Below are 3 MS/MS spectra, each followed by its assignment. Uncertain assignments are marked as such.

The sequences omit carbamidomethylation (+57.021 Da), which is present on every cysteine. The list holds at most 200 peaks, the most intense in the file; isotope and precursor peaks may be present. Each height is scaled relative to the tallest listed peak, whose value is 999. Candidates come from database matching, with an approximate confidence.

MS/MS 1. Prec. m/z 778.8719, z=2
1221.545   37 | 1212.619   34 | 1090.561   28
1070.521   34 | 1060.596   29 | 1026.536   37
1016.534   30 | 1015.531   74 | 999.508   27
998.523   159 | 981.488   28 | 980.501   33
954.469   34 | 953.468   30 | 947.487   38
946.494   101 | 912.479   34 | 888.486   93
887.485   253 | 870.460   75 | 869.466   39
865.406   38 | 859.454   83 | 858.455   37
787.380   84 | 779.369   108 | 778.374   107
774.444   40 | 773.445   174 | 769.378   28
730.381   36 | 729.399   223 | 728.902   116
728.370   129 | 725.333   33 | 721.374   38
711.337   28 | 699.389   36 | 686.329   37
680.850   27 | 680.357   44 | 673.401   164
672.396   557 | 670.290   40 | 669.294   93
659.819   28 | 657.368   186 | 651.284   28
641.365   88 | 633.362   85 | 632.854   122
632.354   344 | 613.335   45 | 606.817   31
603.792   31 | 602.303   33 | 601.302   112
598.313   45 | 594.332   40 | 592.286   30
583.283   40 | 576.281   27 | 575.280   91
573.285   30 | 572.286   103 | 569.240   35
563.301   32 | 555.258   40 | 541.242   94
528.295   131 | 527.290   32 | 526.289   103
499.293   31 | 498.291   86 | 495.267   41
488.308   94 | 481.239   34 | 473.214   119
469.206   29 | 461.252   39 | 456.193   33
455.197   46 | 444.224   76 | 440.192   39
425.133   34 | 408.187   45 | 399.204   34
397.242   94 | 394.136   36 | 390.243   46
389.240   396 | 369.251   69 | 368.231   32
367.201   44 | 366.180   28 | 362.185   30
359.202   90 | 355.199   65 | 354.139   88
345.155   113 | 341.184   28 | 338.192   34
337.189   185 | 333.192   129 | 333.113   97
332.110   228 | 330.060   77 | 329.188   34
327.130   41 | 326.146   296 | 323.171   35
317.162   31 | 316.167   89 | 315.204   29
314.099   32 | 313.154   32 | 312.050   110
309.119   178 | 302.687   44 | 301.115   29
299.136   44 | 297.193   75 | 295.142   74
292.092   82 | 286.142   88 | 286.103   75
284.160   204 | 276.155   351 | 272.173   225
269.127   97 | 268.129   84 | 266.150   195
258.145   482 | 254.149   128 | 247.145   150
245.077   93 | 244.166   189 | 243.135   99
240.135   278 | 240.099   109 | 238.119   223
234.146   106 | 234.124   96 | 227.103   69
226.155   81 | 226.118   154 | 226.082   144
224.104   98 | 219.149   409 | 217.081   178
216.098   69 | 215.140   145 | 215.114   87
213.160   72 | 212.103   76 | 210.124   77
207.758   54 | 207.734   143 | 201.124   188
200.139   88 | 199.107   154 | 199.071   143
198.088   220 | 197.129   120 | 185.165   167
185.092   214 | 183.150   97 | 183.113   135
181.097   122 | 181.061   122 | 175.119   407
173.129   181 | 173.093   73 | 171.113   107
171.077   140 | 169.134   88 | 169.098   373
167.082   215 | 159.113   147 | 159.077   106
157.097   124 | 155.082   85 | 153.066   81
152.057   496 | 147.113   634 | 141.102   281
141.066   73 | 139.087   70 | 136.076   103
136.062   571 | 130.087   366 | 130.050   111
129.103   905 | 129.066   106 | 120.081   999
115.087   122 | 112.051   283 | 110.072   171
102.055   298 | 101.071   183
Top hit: VFS(ph)QQNTPSVIEK (very high, 99%)
Calculated monoisotopic mass: 1555.7283 Da | Intensity explained: 34%
Marked peaks:
m/z 120.081: Imm-F
m/z 129.103: y_1-H2O
m/z 147.113: y_1
m/z 672.396: y_6
m/z 258.145: y_2-H2O
m/z 219.149: a_2
m/z 389.240: y_3
m/z 130.087: y_1-NH3
m/z 276.155: y_2
m/z 102.055: Imm-E
m/z 887.485: y_8
m/z 284.160: int(PSV)
m/z 266.150: int(PSV-H2O)
m/z 101.071: Imm-Q
m/z 773.445: y_7
m/z 673.401: y_6+i
m/z 998.523: y_9-NH3
m/z 247.145: b_2
m/z 526.289: int(PSVIE)
m/z 572.286: b_5-H3PO4
m/z 488.308: y_4
m/z 397.242: int(PSVI)
m/z 888.486: y_8+i
m/z 316.167: b_3-H3PO4
m/z 286.142: int(TPS)
m/z 268.129: int(TPS-H2O)
m/z 787.380: b_7-H3PO4
m/z 444.224: b_4-H3PO4
m/z 870.460: y_8-NH3
m/z 295.142: int(NTP-H2O)
m/z 390.243: y_3+i
m/z 680.357: y_12-H3PO4^2
m/z 774.444: y_7+i
m/z 869.466: y_8-H2O
m/z 686.329: b_6-H3PO4
m/z 1212.619: y_11-H3PO4
m/z 1070.521: b_10-H3PO4
m/z 563.301: y_10-H2O^2
m/z 527.290: int(PSVIE)+i
m/z 313.154: int(NTP)
m/z 606.817: y_11-H3PO4^2
m/z 573.285: b_5-H3PO4+i

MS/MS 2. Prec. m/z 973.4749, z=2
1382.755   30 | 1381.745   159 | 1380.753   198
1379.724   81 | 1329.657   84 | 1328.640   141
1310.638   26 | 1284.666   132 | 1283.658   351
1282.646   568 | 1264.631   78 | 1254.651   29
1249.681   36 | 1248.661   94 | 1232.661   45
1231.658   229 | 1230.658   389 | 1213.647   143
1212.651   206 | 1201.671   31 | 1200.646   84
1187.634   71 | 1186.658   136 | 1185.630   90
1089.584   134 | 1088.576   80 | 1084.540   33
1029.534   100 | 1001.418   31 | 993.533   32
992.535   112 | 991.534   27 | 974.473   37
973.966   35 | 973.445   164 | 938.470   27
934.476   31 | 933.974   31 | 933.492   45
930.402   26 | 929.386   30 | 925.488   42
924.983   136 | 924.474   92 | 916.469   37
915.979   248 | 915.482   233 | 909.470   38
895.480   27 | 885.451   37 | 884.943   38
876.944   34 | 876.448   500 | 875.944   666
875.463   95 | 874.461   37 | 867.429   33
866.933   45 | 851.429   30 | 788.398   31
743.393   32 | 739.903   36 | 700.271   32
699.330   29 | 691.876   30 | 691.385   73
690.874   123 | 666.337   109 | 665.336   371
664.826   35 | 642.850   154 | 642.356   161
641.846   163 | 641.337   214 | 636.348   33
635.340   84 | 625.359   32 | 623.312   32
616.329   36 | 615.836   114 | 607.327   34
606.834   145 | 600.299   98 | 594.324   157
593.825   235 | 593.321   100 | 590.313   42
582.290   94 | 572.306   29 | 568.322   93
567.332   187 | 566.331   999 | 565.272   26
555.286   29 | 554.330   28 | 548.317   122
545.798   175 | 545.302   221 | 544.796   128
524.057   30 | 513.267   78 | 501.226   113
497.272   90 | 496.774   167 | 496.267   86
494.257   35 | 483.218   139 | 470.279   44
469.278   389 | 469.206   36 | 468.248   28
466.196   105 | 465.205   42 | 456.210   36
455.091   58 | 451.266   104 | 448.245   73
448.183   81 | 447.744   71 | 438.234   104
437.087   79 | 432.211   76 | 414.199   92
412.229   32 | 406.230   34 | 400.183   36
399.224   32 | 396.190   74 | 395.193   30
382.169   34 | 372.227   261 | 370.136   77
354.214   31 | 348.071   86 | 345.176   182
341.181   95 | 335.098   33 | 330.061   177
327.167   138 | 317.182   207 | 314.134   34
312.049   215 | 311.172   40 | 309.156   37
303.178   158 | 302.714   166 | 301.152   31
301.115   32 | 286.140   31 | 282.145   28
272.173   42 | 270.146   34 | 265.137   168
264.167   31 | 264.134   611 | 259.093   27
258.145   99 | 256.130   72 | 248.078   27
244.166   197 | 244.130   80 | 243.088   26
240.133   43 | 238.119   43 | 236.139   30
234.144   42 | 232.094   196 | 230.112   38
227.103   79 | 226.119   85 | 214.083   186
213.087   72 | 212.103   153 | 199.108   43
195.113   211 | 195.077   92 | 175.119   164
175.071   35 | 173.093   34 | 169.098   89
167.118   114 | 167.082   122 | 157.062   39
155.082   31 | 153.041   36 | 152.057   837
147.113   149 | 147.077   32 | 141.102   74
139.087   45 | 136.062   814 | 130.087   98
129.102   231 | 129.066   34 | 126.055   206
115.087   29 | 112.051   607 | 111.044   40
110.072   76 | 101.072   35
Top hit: SSGLSSVPASRPSS(ph)PPPGAK (moderate, 80%) / SSGLSSVPASRPS(ph)SPPPGAK (very low, 15%)
Marked peaks (first sequence):
m/z 566.331: y_6
m/z 1282.646: b_14-H3PO4
m/z 1230.658: y_13-H3PO4
m/z 469.278: y_5
m/z 1283.658: b_14-H3PO4+i
m/z 372.227: y_4
m/z 129.102: y_1-H2O
m/z 1231.658: y_13-H3PO4+i
m/z 317.182: a_4
m/z 232.094: b_3
m/z 567.332: y_6+i
m/z 214.083: b_3-H2O
m/z 345.176: b_4
m/z 147.113: y_1
m/z 1328.640: y_13
m/z 327.167: b_4-H2O
m/z 1284.666: b_14-H3PO4+2i
m/z 615.836: y_13-H3PO4^2
m/z 1029.534: b_11
m/z 258.145: y_3-NH3
m/z 600.299: b_7-H2O
m/z 130.087: y_1-NH3
m/z 414.199: b_5-H2O
m/z 226.119: int(PGA)
m/z 432.211: b_5
m/z 256.130: int(PAS)
m/z 1232.661: y_13-H3PO4+2i
m/z 470.279: y_5+i
m/z 238.119: int(PAS-H2O)
m/z 157.062: b_2-H2O
m/z 664.826: y_13^2
m/z 175.071: b_2
m/z 147.077: a_2
m/z 412.229: int(PASR)
m/z 354.214: y_4-H2O
m/z 851.429: b_19-H3PO4^2
m/z 555.286: b_12-NH3^2
m/z 1310.638: y_13-H2O

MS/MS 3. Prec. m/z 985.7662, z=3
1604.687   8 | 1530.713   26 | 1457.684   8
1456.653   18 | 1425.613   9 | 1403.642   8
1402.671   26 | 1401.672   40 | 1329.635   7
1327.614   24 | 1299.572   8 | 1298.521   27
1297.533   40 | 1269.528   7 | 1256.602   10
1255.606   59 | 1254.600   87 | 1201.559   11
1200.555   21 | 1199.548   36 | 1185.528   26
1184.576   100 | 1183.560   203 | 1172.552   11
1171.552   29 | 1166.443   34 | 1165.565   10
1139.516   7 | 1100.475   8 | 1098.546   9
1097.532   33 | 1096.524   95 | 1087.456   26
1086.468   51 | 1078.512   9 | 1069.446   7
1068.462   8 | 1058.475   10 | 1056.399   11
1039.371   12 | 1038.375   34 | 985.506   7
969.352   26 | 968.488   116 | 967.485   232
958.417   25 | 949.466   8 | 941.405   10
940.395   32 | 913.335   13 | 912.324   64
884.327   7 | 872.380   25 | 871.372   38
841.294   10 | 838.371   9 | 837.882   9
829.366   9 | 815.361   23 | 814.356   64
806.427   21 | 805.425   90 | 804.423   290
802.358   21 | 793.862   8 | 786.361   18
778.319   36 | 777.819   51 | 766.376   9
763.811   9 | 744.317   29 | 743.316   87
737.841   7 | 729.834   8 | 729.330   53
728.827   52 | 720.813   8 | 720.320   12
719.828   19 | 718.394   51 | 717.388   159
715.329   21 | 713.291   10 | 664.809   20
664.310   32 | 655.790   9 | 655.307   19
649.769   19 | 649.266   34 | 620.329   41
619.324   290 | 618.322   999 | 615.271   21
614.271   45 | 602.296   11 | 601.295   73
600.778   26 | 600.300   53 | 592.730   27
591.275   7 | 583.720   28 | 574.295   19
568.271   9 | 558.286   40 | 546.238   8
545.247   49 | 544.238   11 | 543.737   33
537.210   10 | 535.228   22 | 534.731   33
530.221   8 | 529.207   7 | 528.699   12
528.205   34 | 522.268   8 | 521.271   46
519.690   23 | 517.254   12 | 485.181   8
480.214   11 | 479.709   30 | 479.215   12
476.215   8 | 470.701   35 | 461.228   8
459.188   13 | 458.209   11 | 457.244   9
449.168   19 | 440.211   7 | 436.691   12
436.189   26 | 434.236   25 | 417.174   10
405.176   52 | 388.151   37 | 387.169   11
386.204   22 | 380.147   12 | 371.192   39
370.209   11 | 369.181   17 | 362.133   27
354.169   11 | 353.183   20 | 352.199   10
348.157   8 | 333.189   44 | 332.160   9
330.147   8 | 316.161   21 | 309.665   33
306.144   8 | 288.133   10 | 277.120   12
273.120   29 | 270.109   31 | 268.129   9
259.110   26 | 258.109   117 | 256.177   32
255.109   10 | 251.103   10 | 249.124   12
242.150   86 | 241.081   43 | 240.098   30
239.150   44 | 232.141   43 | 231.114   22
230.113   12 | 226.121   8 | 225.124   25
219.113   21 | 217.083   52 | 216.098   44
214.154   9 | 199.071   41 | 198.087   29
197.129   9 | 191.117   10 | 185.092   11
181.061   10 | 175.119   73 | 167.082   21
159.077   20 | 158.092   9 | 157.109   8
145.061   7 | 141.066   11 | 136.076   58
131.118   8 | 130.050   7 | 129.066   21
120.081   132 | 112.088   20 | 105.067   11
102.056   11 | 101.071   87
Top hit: VRCES(ph)EAGSQLQEFASEYSVPSTTGR (very high, 99%)
Calculated monoisotopic mass: 2954.2753 Da | Intensity explained: 83%
Marked peaks:
m/z 618.322: y_6
m/z 619.324: y_6+i
m/z 804.423: y_8
m/z 967.485: y_9
m/z 1183.560: y_11
m/z 717.388: y_7
m/z 120.081: b_2-NH3^2
m/z 258.109: int(QE)
m/z 968.488: y_9+i
m/z 1096.524: y_10
m/z 805.425: y_8+i
m/z 1254.600: y_12
m/z 101.071: Imm-Q
m/z 743.316: b_6-H3PO4
m/z 242.150: int(QL)
m/z 175.119: y_1
m/z 601.295: y_6-NH3
m/z 912.324: b_7
m/z 814.356: b_7-H3PO4
m/z 1255.606: y_12+i
m/z 136.076: Imm-Y
m/z 729.330: b_13-H3PO4^2+i
m/z 217.083: int(SE)
m/z 728.827: b_13-H3PO4^2
m/z 405.176: int(QEF)
m/z 777.819: b_13^2
m/z 1086.468: b_10-H3PO4
m/z 718.394: y_7+i
m/z 545.247: b_4
m/z 521.271: y_5
m/z 614.271: b_5-H3PO4
m/z 216.098: int(SQ)
m/z 333.189: y_3
m/z 239.150: b_2-NH3
m/z 232.141: y_2
m/z 199.071: int(SE-H2O)
m/z 620.329: y_6+2i
m/z 1401.672: y_13
m/z 1297.533: b_11
m/z 371.192: int(LQE)
m/z 871.372: b_8-H3PO4
m/z 1199.548: b_11-H3PO4
m/z 778.319: b_13^2+i
m/z 1038.375: b_9-H2O
m/z 1166.443: b_10-H2O
m/z 649.266: b_11^2
m/z 1097.532: y_10+i
m/z 309.665: y_6^2
m/z 543.737: b_10-H3PO4^2
m/z 256.177: b_2
m/z 664.310: b_12-H3PO4^2
m/z 479.709: b_9-H3PO4^2
m/z 240.098: int(QE-H2O)
m/z 198.087: int(SQ-H2O)
m/z 744.317: b_6-H3PO4+i
m/z 273.120: int(GSQ)
m/z 583.720: b_10-H2O^2
m/z 362.133: int(SEY-H2O)
m/z 592.730: b_10^2
m/z 969.352: b_8
m/z 436.189: b_8-H3PO4^2
m/z 1402.671: y_13+i
m/z 259.110: int(EF-H2O)
m/z 1530.713: y_14
m/z 872.380: b_8-H3PO4+i
m/z 434.236: y_4
m/z 958.417: b_9-H3PO4
m/z 1327.614: b_12-H3PO4
m/z 815.361: b_7-H3PO4+i
m/z 519.690: b_9-H2O^2
m/z 386.204: int(GSQL)
m/z 806.427: y_8+2i
m/z 615.271: b_5-H3PO4+i
m/z 219.113: int(FA)
m/z 802.358: b_14-H3PO4^2
m/z 1200.555: b_11-H3PO4+i
m/z 316.161: y_3-NH3
m/z 129.066: int(AG)
m/z 167.082: int(PS-H2O)
m/z 353.183: int(LQE-H2O)
m/z 159.077: int(AS)
m/z 664.809: b_12-H3PO4^2+i
m/z 112.088: Imm-R-NH3
m/z 649.769: b_11^2+i
m/z 1456.653: b_13-H3PO4
m/z 913.335: b_7+i
m/z 380.147: int(SEY)
m/z 528.699: b_9^2
m/z 249.124: int(EF-CO)
m/z 517.254: a_4
m/z 277.120: int(EF)
m/z 436.691: b_8-H3PO4^2+i
m/z 1039.371: b_9-H2O+i
m/z 479.215: int(EYSV)
m/z 230.113: int(QE-CO)
m/z 480.214: b_9-H3PO4^2+i
m/z 602.296: y_6-NH3+i
m/z 544.238: b_10-H3PO4^2+i
m/z 141.066: int(AS-H2O)
m/z 370.209: int(QLQ)
m/z 102.056: Imm-E
m/z 1201.559: b_11-H3PO4+2i
m/z 387.169: int(QEF-H2O)
m/z 185.092: int(PS)
m/z 1256.602: y_12+2i
m/z 841.294: b_6
m/z 1165.565: y_11-H2O
m/z 251.103: int(YS)
m/z 255.109: int(GSQ-H2O)
m/z 288.133: int(FAS-H2O)
m/z 713.291: b_12^2
m/z 191.117: int(FA-CO)
m/z 158.092: y_1-NH3
m/z 197.129: int(VP)
m/z 1078.512: y_10-H2O
m/z 214.154: int(QL-CO)
m/z 837.882: b_15-H3PO4^2
m/z 457.244: int(SQLQ)
m/z 348.157: int(EFA)
m/z 476.215: int(QEFA)
m/z 485.181: b_8^2
m/z 306.144: int(FAS)
m/z 330.147: int(EFA-H2O)
m/z 949.466: y_9-H2O
m/z 729.834: b_13-H3PO4^2+2i
m/z 157.109: y_1-H2O
m/z 1269.528: a_11
m/z 145.061: int(GS)

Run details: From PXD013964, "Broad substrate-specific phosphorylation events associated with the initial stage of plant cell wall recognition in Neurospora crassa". Sample from Neurospora crassa. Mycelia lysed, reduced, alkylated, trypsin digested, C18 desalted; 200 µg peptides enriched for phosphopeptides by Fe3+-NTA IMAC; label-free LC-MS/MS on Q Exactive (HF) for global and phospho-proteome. Enzymatic digestion was performed using trypsin.